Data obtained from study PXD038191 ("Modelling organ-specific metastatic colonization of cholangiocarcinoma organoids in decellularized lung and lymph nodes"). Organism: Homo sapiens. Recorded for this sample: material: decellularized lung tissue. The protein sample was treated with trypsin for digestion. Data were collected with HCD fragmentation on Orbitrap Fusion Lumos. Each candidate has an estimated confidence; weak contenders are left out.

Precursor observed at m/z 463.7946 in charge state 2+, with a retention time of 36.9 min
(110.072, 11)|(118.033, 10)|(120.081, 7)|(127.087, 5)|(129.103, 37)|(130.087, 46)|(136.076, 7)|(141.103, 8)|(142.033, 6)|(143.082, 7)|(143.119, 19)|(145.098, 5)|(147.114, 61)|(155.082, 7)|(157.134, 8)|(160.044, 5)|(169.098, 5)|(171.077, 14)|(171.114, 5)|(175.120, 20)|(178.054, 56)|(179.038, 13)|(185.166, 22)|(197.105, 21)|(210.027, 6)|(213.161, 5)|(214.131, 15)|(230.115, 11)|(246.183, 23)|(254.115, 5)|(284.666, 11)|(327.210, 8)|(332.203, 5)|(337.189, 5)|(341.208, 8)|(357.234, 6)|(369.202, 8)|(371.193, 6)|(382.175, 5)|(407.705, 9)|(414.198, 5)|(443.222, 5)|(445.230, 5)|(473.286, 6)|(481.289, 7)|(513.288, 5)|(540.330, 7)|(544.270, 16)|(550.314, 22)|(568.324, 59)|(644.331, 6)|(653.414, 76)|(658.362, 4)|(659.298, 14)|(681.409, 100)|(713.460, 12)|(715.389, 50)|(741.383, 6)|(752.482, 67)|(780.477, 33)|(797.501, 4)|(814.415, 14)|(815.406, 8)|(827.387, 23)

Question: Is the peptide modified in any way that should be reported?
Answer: No, there is none to report.

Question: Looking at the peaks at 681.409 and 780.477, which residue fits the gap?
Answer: The two peaks differ by 99.068; this matches valine (V), residue mass 99.068.

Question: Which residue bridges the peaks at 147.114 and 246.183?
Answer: A difference of 99.069 is observed; it matches valine (V), residue mass 99.068.

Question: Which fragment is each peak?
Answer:
147.114  y1
246.183  y2
713.460  y7
357.234  y7²⁺
214.131  b2
481.289  b5
568.324  b6
284.666  b6²⁺
681.409  b7
341.208  b7²⁺
780.477  b8
129.103  y1-H2O
130.087  y1-NH3
197.105  b2-NH3
550.314  b6-H2O
332.203  b7-H2O²⁺
540.330  a6
653.414  a7
752.482  a8

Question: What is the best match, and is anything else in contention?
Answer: GRPGLSLVK - near certain, 98%

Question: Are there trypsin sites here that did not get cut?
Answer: Missed cleavages: none.